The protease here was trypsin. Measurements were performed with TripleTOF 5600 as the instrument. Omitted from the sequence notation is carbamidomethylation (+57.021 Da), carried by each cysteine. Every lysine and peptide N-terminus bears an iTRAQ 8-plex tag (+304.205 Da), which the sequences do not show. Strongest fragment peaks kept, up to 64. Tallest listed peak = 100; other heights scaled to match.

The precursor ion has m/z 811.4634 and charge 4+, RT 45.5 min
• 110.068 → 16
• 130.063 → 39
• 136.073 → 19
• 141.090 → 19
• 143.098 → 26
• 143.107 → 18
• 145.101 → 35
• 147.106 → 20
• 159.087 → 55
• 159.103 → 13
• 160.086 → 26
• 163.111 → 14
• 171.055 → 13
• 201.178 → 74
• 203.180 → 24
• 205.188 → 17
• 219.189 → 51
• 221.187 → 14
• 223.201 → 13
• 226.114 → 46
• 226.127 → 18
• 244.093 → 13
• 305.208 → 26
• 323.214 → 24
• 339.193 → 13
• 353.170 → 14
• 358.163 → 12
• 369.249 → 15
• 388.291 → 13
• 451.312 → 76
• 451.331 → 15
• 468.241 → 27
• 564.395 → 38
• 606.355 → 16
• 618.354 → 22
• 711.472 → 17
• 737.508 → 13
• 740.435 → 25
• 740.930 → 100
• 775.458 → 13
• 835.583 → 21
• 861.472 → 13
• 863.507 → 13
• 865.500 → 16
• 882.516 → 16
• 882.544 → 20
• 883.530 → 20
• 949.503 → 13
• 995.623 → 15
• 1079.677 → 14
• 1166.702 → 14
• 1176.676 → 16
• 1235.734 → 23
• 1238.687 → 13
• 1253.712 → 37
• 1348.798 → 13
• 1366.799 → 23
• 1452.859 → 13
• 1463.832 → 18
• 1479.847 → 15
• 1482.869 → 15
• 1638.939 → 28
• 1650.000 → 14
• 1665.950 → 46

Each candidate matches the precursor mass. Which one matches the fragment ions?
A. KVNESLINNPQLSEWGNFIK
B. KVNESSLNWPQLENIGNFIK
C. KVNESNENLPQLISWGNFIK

Choice B, KVNESSLNWPQLENIGNFIK.

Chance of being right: 0.99
Peaks accounted for: 451.312 (y1), 564.395 (y2), 618.354 (b6-H2O^2+), 711.472 (y3), 737.508 (b1), 740.435 (y10^2+), 740.930 (b8^2+), 865.500 (y5-NH3), 882.516 (b10^2+), 882.544 (y5), 995.623 (y6), 1079.677 (b4), 1166.702 (b5), 1235.734 (b6-H2O), 1238.687 (y8), 1253.712 (b6), 1348.798 (b7-H2O), 1366.799 (b7), 1463.832 (b8-NH3), 1479.847 (y10)